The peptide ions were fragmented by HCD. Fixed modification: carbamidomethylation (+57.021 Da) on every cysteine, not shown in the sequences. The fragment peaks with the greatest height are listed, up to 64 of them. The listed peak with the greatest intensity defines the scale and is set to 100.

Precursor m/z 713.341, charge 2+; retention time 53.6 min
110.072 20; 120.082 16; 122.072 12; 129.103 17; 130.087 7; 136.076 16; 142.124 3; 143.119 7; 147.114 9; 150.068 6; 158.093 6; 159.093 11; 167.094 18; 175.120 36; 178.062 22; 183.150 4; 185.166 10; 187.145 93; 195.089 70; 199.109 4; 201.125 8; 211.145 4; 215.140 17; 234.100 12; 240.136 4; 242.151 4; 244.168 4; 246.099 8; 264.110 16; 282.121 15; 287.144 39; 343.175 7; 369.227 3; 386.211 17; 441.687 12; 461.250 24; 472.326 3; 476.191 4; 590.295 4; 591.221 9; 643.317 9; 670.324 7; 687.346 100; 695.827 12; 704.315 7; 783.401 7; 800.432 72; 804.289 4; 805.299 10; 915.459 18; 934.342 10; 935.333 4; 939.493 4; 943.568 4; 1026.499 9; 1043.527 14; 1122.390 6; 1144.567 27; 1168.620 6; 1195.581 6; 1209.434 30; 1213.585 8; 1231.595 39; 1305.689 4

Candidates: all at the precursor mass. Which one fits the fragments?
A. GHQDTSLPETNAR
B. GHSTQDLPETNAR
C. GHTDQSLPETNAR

B.

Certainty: 99%
Peak identities: 175.120: y1 | 461.250: y4 | 590.295: y5 | 687.346: y6 | 800.432: y7 | 915.459: y8 | 1043.527: y9 | 1144.567: y10 | 1231.595: y11 | 195.089: b2 | 282.121: b3 | 158.093: y1-NH3 | 343.175: y3-NH3 | 670.324: y6-NH3 | 783.401: y7-NH3 | 1026.499: y9-NH3 | 1213.585: y11-H2O | 264.110: b3-H2O | 167.094: a2 | 183.150: internal-LP-CO | 211.145: internal-LP | 110.072: imm(H)